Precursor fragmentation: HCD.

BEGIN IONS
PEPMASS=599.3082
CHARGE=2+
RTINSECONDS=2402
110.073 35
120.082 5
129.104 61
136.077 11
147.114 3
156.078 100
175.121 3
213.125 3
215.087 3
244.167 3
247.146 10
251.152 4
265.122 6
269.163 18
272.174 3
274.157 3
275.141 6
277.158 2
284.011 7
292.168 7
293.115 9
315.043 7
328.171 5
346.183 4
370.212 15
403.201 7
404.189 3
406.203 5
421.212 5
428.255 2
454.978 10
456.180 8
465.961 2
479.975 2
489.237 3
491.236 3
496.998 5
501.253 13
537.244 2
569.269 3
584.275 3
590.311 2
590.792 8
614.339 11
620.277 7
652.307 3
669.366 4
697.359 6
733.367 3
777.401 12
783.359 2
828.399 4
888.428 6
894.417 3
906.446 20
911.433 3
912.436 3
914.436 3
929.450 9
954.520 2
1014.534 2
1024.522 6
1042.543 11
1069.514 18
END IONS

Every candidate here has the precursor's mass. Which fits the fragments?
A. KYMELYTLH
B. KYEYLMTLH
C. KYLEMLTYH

The answer is KYEYLMTLH, option B. Tally of matched b and y ions: 9 for A, 15 for B and 5 for C.

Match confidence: 99%
Fragment assignments:
* 156.078 = y1
* 269.163 = y2
* 370.212 = y3
* 501.253 = y4
* 614.339 = y5
* 777.401 = y6
* 906.446 = y7
* 1069.514 = y8
* 292.168 = b2
* 421.212 = b3
* 584.275 = b4
* 697.359 = b5
* 828.399 = b6
* 929.450 = b7
* 1042.543 = b8
* 251.152 = y2-18
* 888.428 = y7-18
* 274.157 = b2-18
* 275.141 = b2-17
* 403.201 = b3-18
* 404.189 = b3-17
* 911.433 = b7-18
* 1024.522 = b8-18
* 669.366 = a5
* 590.792 = p-17^2+
* 265.122 = int YE-28
* 277.158 = int YL
* 293.115 = int YE
* 328.171 = int LMT-18
* 346.183 = int LMT
* 406.203 = int EYL
* 456.180 = int YEY
* 537.244 = int EYLM
* 569.269 = int YEYL
* 110.073 = imm H
* 136.077 = imm Y